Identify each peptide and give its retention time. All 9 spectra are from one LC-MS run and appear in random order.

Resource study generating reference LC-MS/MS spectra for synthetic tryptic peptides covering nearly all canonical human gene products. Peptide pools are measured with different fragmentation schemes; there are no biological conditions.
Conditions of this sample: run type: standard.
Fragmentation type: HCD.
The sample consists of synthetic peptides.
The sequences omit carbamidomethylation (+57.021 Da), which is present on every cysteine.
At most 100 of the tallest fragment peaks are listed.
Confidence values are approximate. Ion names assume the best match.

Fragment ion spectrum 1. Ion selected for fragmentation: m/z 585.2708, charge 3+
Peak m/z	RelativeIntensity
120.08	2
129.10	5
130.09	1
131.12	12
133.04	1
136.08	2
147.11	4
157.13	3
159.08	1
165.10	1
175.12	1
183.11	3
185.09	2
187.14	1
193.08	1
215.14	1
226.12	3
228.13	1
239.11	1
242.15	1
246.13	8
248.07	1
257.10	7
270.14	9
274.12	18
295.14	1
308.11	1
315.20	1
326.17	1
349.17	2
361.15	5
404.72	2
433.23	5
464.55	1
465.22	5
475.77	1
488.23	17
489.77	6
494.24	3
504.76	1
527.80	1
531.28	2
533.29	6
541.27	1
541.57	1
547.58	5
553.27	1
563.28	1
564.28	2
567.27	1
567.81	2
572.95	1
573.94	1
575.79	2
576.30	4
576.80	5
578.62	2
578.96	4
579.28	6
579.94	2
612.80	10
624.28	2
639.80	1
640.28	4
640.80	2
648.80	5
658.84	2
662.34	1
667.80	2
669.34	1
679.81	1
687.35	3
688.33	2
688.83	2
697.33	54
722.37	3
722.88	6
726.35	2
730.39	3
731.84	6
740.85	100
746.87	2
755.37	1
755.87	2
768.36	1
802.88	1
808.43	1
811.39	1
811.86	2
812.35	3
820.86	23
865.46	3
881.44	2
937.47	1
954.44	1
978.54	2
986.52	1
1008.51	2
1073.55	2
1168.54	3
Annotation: [(147.11, "y1 +K"), (349.17, "y3 +SD"), (808.43, "y7"), (404.72, "y7 2+"), (937.47, "y8 +E"), (1008.51, "y9 +A"), (504.76, "y9 2+"), (1168.54, "y10 +C"), (648.80, "y11 2+ +Q"), (697.33, "y12 2+ +P"), (465.22, "y12 3+"), (740.85, "y13 2+ +S"), (494.24, "y13 3+"), (820.86, "y14 2+ +C"), (547.58, "y14 3+"), (274.12, "b2 +LC"), (361.15, "b3 +S"), (129.10, "y1-H2O"), (130.09, "y1-NH3"), (639.80, "y11-H2O 2+"), (640.28, "y11-NH3 2+"), (731.84, "y13-H2O 2+"), (811.86, "y14-H2O 2+"), (812.35, "y14-NH3 2+"), (246.13, "a2"), (185.09, "internal SP"), (226.12, "internal PQ"), (248.07, "internal CS"), (120.08, "immonium F"), (133.04, "immonium C(cam)")]
Match: LCSPQCAEVRGFSDK (prob. 99%)
Eluted at 25.9 min

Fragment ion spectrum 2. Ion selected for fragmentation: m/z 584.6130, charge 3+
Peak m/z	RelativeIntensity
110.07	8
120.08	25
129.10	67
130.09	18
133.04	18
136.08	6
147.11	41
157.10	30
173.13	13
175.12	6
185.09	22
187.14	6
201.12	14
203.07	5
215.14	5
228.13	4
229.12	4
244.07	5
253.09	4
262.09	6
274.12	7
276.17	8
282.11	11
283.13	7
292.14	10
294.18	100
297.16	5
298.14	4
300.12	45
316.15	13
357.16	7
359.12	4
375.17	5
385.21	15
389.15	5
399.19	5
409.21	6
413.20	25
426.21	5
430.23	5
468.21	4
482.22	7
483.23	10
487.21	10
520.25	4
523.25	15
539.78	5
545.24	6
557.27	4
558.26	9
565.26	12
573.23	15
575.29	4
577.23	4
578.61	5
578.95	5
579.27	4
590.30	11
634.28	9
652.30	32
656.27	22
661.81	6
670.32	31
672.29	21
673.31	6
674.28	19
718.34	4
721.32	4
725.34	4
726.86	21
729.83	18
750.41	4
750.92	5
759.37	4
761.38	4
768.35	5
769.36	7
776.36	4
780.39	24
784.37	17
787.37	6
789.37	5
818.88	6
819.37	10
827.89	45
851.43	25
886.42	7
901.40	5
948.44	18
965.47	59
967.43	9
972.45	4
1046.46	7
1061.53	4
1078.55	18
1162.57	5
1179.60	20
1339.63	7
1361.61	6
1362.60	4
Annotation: [(147.11, "y1 +K"), (294.18, "y2 +F"), (409.21, "y3 +D"), (523.25, "y4 +N"), (652.30, "y5 +E"), (780.39, "y6 +K"), (851.43, "y7 +A"), (426.21, "y7 2+"), (965.47, "y8 +N"), (483.23, "y8 2+"), (1078.55, "y9 +I"), (539.78, "y9 2+"), (1179.60, "y10 +T"), (590.30, "y10 2+"), (1339.63, "y11 +C"), (670.32, "y11 2+"), (726.86, "y12 2+ +L"), (784.37, "y13 2+ +D"), (827.89, "y14 2+ +S"), (185.09, "b2 +PS"), (300.12, "b3 +D"), (413.20, "b4 +L"), (573.23, "b5 +C"), (674.28, "b6 +T"), (787.37, "b7 +I"), (901.40, "b8 +N"), (972.45, "b9 +A"), (729.83, "b13 2+"), (129.10, "y1-H2O"), (130.09, "y1-NH3"), (276.17, "y2-H2O"), (634.28, "y5-H2O"), (948.44, "y8-NH3"), (1061.53, "y9-NH3"), (1162.57, "y10-NH3"), (661.81, "y11-NH3 2+"), (718.34, "y12-NH3 2+"), (818.88, "y14-H2O 2+"), (819.37, "y14-NH3 2+"), (282.11, "b3-H2O"), (656.27, "b6-H2O"), (769.36, "b7-H2O"), (721.32, "b13-NH3 2+"), (157.10, "a2"), (545.24, "a5"), (759.37, "a7"), (578.61, "parent-H2O 3+"), (187.14, "internal TI-CO"), (201.12, "internal DL-CO"), (203.07, "internal SD"), (215.14, "internal TI"), (228.13, "internal IN"), (229.12, "internal DL"), (244.07, "internal CT-H2O"), (262.09, "internal CT"), (274.12, "internal LC"), (298.14, "internal SDL-H2O"), (316.15, "internal SDL"), (357.16, "internal LCT-H2O"), (359.12, "internal END"), (375.17, "internal LCT"), (389.15, "internal DLC"), (487.21, "internal KEND"), (120.08, "immonium F"), (133.04, "immonium C(cam)")]
Match: PSDLCTINAKENDFK (prob. 99%)
Eluted at 27.1 min

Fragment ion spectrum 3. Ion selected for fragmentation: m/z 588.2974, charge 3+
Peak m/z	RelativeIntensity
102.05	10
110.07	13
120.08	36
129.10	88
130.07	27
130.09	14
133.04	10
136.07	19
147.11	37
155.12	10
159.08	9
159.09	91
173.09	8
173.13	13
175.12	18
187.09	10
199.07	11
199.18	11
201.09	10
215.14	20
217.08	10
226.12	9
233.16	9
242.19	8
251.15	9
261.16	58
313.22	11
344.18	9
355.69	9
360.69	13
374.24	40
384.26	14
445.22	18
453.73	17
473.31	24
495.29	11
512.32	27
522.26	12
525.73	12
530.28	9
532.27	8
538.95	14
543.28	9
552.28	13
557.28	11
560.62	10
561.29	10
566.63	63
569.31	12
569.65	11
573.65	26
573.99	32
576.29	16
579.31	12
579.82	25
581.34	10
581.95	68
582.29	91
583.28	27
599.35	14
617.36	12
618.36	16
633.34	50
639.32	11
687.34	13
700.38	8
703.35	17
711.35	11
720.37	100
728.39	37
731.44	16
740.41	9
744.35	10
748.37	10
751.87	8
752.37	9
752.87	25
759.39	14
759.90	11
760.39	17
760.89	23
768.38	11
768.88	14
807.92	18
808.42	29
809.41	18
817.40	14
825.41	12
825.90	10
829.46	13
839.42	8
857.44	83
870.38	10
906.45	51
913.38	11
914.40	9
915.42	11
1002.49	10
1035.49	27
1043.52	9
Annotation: [(147.11, "y1 +K"), (261.16, "y2 +N"), (374.24, "y3 +L"), (473.31, "y4 +V"), (633.34, "y5 +C"), (720.37, "y6 +S"), (360.69, "y6 2+"), (906.45, "y7 +W"), (453.73, "y7 2+"), (1035.49, "y8 +E"), (242.19, "b2 +KI"), (313.22, "b3 +A"), (384.26, "b4 +A"), (512.32, "b5 +Q"), (599.35, "b6 +S"), (728.39, "b7 +E"), (857.44, "b8 +E"), (1043.52, "b9 +W"), (522.26, "b9 2+"), (751.87, "b13 2+"), (129.10, "y1-H2O"), (130.09, "y1-NH3"), (703.35, "y6-NH3"), (445.22, "y7-NH3 2+"), (495.29, "b5-NH3"), (581.34, "b6-H2O"), (355.69, "b7-H2O 2+"), (839.42, "b8-H2O"), (582.29, "parent-H2O 3+"), (199.07, "internal SE-H2O"), (217.08, "internal SE"), (102.05, "immonium E"), (133.04, "immonium C(cam)"), (159.09, "immonium W"), (752.37, "b13 2+ isotope")]
Match: KIAAQSEEWSCVLNK (prob. 99%)
Eluted at 32.8 min

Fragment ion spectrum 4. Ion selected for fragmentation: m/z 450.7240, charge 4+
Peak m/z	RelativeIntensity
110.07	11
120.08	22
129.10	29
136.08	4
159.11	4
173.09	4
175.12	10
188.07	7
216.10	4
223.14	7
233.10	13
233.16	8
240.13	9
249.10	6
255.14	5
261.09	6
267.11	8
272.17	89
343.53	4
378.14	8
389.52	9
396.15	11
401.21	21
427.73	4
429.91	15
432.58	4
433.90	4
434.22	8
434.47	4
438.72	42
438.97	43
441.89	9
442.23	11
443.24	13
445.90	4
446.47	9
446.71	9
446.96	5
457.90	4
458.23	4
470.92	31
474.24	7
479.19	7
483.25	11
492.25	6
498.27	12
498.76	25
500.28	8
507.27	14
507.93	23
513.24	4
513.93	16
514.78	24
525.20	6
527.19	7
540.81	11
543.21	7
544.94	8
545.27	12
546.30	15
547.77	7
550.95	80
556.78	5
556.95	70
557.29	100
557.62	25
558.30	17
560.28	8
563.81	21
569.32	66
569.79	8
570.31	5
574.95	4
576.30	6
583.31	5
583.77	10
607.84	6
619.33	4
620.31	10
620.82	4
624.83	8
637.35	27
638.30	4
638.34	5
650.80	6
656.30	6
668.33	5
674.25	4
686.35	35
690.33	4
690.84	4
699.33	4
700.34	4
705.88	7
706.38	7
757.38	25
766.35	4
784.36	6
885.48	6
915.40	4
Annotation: [(175.12, "y1 +R"), (272.17, "y2 +P"), (401.21, "y3 +E"), (500.28, "y4 +V"), (686.35, "y6 +EG"), (757.38, "y7 +A"), (885.48, "y8 +K"), (443.24, "y8 2+"), (507.27, "y9 2+ +Q"), (563.81, "y10 2+ +I"), (637.35, "y11 2+ +F"), (705.88, "y12 2+ +H"), (470.92, "y12 3+"), (513.93, "y13 3+ +E"), (556.95, "y14 3+ +E"), (261.09, "b2 +ME"), (527.19, "b4 +EH"), (915.40, "b7 +FIQ"), (650.80, "b11 2+"), (700.34, "b12 2+ +V"), (255.14, "y2-NH3"), (668.33, "y6-H2O"), (498.27, "y9-H2O 2+"), (498.76, "y9-NH3 2+"), (513.24, "b8-H2O 2+"), (233.10, "a2"), (446.47, "parent-NH3 4+"), (378.14, "internal EEH-H2O"), (396.15, "internal EEH"), (110.07, "immonium H"), (120.08, "immonium F"), (706.38, "y12 2+ isotope")]
Match: MEEHFIQKAEGVEPR (prob. 99%)
Eluted at 26.1 min

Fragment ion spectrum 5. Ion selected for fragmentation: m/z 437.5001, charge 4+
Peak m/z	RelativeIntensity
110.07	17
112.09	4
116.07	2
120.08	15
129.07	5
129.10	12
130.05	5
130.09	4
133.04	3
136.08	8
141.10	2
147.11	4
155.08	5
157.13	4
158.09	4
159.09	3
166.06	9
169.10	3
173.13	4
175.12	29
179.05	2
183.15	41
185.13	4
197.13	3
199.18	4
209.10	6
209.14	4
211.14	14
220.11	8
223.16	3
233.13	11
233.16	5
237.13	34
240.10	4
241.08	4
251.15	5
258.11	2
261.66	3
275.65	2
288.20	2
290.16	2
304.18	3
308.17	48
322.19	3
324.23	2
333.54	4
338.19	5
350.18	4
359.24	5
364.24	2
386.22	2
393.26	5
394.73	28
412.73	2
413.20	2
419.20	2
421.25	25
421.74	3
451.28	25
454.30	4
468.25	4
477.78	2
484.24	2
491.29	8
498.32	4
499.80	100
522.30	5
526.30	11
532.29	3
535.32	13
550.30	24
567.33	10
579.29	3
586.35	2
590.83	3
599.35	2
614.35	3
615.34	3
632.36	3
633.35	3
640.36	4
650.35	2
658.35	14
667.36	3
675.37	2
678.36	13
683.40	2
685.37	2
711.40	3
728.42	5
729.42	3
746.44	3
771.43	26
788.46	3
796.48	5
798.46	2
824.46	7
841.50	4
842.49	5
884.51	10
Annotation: [(175.12, "y1 +R"), (288.20, "y2 +L"), (359.24, "y3 +A"), (675.37, "y5 +CR"), (338.19, "y5 2+"), (788.46, "y6 +L"), (394.73, "y6 2+"), (451.28, "y7 2+ +I"), (499.80, "y8 2+ +P"), (333.54, "y8 3+"), (535.32, "y9 2+ +A"), (599.35, "y10 2+ +Q"), (824.46, "y14 2+"), (237.13, "b2 +VH"), (308.17, "b3 +A"), (421.25, "b4 +L"), (550.30, "b5 +E"), (275.65, "b5 2+"), (678.36, "b6 +Q"), (158.09, "y1-NH3"), (498.32, "y4-NH3"), (658.35, "y5-NH3"), (771.43, "y6-NH3"), (386.22, "y6-NH3 2+"), (884.51, "y7-NH3"), (491.29, "y8-NH3 2+"), (590.83, "y10-NH3 2+"), (711.40, "y12-H2O 2+"), (290.16, "b3-H2O"), (532.29, "b5-H2O"), (209.14, "a2"), (393.26, "a4"), (522.30, "a5"), (141.10, "internal AP-CO"), (157.13, "internal AL-CO"), (169.10, "internal AP"), (183.15, "internal PI-CO"), (185.13, "internal AL"), (209.10, "internal HA"), (211.14, "internal PI"), (240.10, "internal EQ-H2O"), (258.11, "internal EQ"), (322.19, "internal HAL"), (324.23, "internal PIL"), (640.36, "internal PILCR"), (110.07, "immonium H"), (112.09, "immonium R-NH3"), (133.04, "immonium C(cam)")]
Match: VHALEQAPILCRALR (prob. 99%)
Eluted at 33.7 min

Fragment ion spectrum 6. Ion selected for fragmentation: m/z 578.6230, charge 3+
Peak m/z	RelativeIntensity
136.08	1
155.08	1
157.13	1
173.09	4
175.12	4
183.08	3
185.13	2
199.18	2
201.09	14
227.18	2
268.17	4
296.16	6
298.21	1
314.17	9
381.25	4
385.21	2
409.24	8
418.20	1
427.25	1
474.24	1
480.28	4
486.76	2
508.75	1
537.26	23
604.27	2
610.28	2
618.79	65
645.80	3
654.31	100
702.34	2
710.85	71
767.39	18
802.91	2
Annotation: [(175.12, "y1 +R"), (418.20, "y3 +QD"), (604.27, "y5 +GE"), (508.75, "y8 2+ +RQQ"), (537.26, "y9 2+ +G"), (618.79, "y10 2+ +Y"), (654.31, "y11 2+ +A"), (710.85, "y12 2+ +L"), (474.24, "y12 3+"), (767.39, "y13 2+ +I"), (802.91, "y14 2+ +A"), (201.09, "b2 +EA"), (314.17, "b3 +I"), (427.25, "b4 +L"), (610.28, "y10-NH3 2+"), (645.80, "y11-NH3 2+"), (702.34, "y12-NH3 2+"), (183.08, "b2-H2O"), (296.16, "b3-H2O"), (409.24, "b4-H2O"), (480.28, "b5-H2O"), (173.09, "a2"), (157.13, "internal AI-CO"), (185.13, "internal AI"), (199.18, "internal IL-CO"), (227.18, "internal IL"), (298.21, "internal AIL"), (136.08, "immonium Y")]
Match: EAILAYGRQQGEQDR (prob. 99%)
Eluted at 24.4 min

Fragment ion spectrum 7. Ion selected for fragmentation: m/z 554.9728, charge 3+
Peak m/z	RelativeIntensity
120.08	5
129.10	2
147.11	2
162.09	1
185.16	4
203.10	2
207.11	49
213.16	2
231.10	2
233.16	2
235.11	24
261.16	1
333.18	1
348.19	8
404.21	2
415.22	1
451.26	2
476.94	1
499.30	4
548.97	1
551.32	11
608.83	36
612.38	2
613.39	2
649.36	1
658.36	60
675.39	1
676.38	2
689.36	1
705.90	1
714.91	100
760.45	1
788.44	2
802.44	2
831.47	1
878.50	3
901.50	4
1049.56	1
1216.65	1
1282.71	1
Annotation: [(147.11, "y1 +K"), (333.18, "y3 +GE"), (404.21, "y4 +A"), (689.36, "y6 +RE"), (802.44, "y7 +L"), (901.50, "y8 +V"), (451.26, "y8 2+"), (551.32, "y10 2+ +SL"), (1216.65, "y11 +D"), (608.83, "y11 2+"), (658.36, "y12 2+ +V"), (714.91, "y13 2+ +L"), (476.94, "y13 3+"), (788.44, "y14 2+ +F"), (235.11, "b2 +SF"), (348.19, "b3 +L"), (129.10, "y1-H2O"), (649.36, "y12-H2O 2+"), (705.90, "y13-H2O 2+"), (207.11, "a2"), (548.97, "parent-H2O 3+"), (185.16, "internal LV-CO"), (213.16, "internal LV"), (233.16, "internal FL-CO"), (261.16, "internal FL"), (415.22, "internal LVDS"), (120.08, "immonium F")]
Match: SFLVDSLVLREAGEK (prob. 99%)
Eluted at 45.2 min

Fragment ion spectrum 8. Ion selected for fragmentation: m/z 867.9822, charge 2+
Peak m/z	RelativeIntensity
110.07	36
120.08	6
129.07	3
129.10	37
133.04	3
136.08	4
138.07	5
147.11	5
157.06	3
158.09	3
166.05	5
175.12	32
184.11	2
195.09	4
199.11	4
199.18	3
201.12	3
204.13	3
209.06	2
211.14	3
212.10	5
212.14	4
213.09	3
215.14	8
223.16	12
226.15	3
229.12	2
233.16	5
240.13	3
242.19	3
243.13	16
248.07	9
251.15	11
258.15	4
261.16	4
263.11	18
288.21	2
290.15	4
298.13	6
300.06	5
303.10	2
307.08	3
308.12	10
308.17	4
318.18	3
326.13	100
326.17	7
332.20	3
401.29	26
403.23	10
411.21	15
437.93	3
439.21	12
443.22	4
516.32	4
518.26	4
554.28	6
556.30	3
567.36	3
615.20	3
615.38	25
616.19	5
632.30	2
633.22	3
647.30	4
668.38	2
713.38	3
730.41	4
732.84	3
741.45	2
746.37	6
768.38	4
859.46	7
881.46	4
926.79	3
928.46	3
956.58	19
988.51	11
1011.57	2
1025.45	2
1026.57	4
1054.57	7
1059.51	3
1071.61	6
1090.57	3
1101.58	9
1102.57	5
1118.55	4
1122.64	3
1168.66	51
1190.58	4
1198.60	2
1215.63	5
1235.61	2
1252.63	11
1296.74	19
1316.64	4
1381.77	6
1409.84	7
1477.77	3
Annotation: [(175.12, "y1 +R"), (288.21, "y2 +I"), (401.29, "y3 +L"), (516.32, "y4 +D"), (615.38, "y5 +V"), (730.41, "y6 +D"), (956.58, "y8 +LI"), (1071.61, "y9 +D"), (1168.66, "y10 +P"), (1296.74, "y11 +K"), (1409.84, "y12 +I"), (326.13, "b3 +MGH"), (439.21, "b4 +I"), (158.09, "y1-NH3"), (713.38, "y6-NH3"), (1054.57, "y9-NH3"), (308.12, "b3-H2O"), (1102.57, "b10-H2O"), (298.13, "a3"), (411.21, "a4"), (195.09, "internal GH"), (201.12, "internal DL-CO"), (213.09, "internal PD"), (223.16, "internal HI-CO"), (226.15, "internal KP"), (229.12, "internal DL"), (242.19, "internal IK"), (251.15, "internal HI"), (308.17, "internal GHI"), (326.17, "internal PDL"), (443.22, "internal IDVD"), (554.28, "internal PDLID"), (110.07, "immonium H")]
Match: MGHIKPDLIDVDLIR (prob. 99%)
Eluted at 42.3 min

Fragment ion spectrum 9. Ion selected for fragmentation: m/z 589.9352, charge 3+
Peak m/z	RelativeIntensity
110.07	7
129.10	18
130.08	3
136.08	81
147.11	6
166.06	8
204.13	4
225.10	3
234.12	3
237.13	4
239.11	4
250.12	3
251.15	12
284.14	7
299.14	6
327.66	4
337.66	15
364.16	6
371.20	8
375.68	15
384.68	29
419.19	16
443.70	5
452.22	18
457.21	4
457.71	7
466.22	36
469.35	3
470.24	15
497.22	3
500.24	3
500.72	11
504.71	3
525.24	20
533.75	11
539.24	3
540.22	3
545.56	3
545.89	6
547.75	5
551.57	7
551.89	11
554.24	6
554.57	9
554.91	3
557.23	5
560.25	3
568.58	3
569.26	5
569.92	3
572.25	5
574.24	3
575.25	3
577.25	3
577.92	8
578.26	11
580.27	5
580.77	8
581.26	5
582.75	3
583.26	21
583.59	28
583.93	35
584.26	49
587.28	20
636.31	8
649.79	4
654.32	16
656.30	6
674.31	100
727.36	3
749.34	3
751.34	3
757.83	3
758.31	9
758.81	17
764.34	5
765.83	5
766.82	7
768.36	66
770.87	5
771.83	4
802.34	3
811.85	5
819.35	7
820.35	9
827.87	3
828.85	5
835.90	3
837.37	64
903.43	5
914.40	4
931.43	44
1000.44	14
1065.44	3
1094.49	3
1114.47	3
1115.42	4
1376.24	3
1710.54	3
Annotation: [(147.11, "y1 +K"), (371.20, "y3 +SH"), (500.24, "y4 +E"), (587.28, "y5 +S"), (674.31, "y6 +S"), (337.66, "y6 2+"), (837.37, "y7 +Y"), (419.19, "y7 2+"), (1000.44, "y8 +Y"), (500.72, "y8 2+"), (1114.47, "y9 +N"), (649.79, "y11 2+ +PS"), (757.83, "y13 2+ +SE"), (470.24, "b4"), (284.14, "b5 2+ +P"), (654.32, "b6 +S"), (327.66, "b6 2+"), (768.36, "b7 +N"), (384.68, "b7 2+"), (931.43, "b8 +Y"), (466.22, "b8 2+"), (1094.49, "b9 +Y"), (547.75, "b9 2+"), (129.10, "y1-H2O"), (130.08, "y1-NH3"), (569.26, "y5-H2O"), (656.30, "y6-H2O"), (819.35, "y7-H2O"), (820.35, "y7-NH3"), (237.13, "b2-NH3"), (452.22, "b4-H2O"), (636.31, "b6-H2O"), (751.34, "b7-NH3"), (375.68, "b7-H2O 2+"), (914.40, "b8-NH3"), (457.21, "b8-H2O 2+"), (457.71, "b8-NH3 2+"), (539.24, "b9-NH3 2+"), (582.75, "b10-NH3 2+"), (802.34, "b14-H2O 2+"), (903.43, "a8"), (583.93, "parent-H2O 3+"), (584.26, "parent-NH3 3+"), (225.10, "internal SH"), (299.14, "internal PSN"), (110.07, "immonium H"), (136.08, "immonium Y")]
Match: PRSEPSNYYSSESHK (prob. 99%)
Eluted at 13.4 min